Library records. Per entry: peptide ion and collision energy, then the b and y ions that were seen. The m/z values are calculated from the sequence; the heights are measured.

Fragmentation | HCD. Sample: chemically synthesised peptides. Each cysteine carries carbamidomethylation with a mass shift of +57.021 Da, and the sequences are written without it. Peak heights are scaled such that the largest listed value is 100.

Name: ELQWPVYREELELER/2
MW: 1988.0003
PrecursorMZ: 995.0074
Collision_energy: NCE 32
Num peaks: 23
175.119 100 y1
243.134 15 b2
304.162 9 y2
371.193 60 b3
417.246 47 y3
546.288 7 y4
557.272 14 b4
618.815 8 y9^2
659.372 30 y5
716.875 31 y11^2
788.415 20 y6
809.915 19 y12^2
873.944 10 y13^2
917.457 13 y7
930.486 60 y14^2
1072.557 7 b8
1073.559 5 y8
1201.600 15 b9
1330.643 25 b10
1432.743 8 y11
1443.727 10 b11
1572.769 28 b12
1814.896 28 b14

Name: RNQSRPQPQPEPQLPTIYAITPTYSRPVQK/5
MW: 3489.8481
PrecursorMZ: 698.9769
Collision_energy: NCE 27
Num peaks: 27
147.113 7 y1
434.231 4 b7^2
440.225 5 b11^3
515.262 6 b13^3
538.298 19 y9^2
546.786 35 b9^2
552.957 9 b14^3
588.822 13 y10^2
612.340 37 y16^3
642.343 9 b5
645.364 11 y11^2
656.685 3 b17^3
659.834 100 b11^2
680.883 14 y12^2
708.361 9 b12^2
762.414 32 y13^2
772.390 92 b13^2
818.956 8 y14^2
828.932 74 b14^2
869.480 9 y15^2
875.474 6 y23^3
918.007 41 y16^2
927.982 8 b16^2
984.524 5 b17^2
1075.589 24 y9
1176.637 10 y10
1289.721 5 y11

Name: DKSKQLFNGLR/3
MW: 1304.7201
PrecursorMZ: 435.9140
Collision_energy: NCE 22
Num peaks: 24
175.119 6 y1
230.137 3 y4^2
244.129 12 b2
288.203 2 y2
294.161 3 b5^2
303.672 6 y5^2
331.161 3 b3
345.224 23 y3
350.703 16 b6^2
360.214 3 y6^2
424.237 38 b7^2
424.243 38 y7^2
459.267 73 y4
481.259 5 b8^2
488.290 6 y8^2
509.769 1 b9^2
531.806 100 y9^2
587.315 6 b5
595.854 2 y10^2
606.336 33 y5
700.399 4 b6
719.420 11 y6
847.467 6 b7
847.478 6 y7

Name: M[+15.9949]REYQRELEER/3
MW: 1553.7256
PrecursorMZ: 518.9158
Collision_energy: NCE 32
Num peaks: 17
175.119 42 y1
273.648 3 y4^2
304.162 90 y2
416.220 4 y6^2
433.204 19 y3
440.708 9 b6^2
480.249 7 y7^2
505.230 11 b7^2
546.288 23 y4
561.772 38 b8^2
561.781 38 y8^2
596.250 6 b4
626.293 100 b9^2
626.302 100 y9^2
675.331 27 y5
690.814 26 b10^2
724.308 3 b5

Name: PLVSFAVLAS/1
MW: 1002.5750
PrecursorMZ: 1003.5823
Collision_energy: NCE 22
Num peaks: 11
211.144 4 b2
310.213 12 b3
397.245 6 b4
544.313 23 b5
607.345 4 y6
615.350 48 b6
694.377 6 y7
714.419 98 b7
793.445 12 y8
827.503 97 b8
898.540 100 b9

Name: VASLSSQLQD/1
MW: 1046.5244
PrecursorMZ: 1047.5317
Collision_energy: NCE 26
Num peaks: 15
258.145 15 b3
262.103 33 y2
371.229 12 b4
375.187 30 y3
458.261 15 b5
503.246 37 y4
545.293 12 b6
590.278 29 y5
673.352 85 b7
677.310 19 y6
786.436 100 b8
790.394 7 y7
877.426 17 y8
914.494 44 b9
948.463 5 y9

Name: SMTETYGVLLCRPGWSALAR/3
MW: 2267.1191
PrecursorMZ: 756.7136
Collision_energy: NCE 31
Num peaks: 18
175.119 12 y1
219.080 28 b2
246.156 2 y2
320.127 10 b3
449.170 2 b4
507.286 5 y9^2
517.309 2 y5
550.218 3 b5
587.301 14 y10^2
643.843 26 y11^2
700.385 50 y12^2
749.919 20 y13^2
778.430 100 y14^2
857.463 13 y8
859.962 75 y15^2
910.485 70 y16^2
975.007 34 y17^2
1025.531 59 y18^2

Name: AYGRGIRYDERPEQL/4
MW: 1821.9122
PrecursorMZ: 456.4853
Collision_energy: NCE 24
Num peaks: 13
132.102 11 y1
235.108 3 b2
446.562 10 b11^3
448.230 3 b4
478.913 1 b12^3
486.256 1 y4
511.271 1 y12^3
521.927 47 b13^3
526.767 6 b9^2
530.278 65 y13^3
564.613 100 b14^3
584.632 68 y14^3
603.299 2 y9^2

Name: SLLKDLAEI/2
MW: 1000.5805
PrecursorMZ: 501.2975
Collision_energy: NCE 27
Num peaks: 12
132.102 100 y1
201.123 42 b2
261.145 9 y2
314.207 6 b3
332.182 3 y3
371.229 3 b7^2
435.750 4 b8^2
442.302 4 b4
688.388 18 y6
741.451 75 b7
801.472 60 y7
870.493 89 b8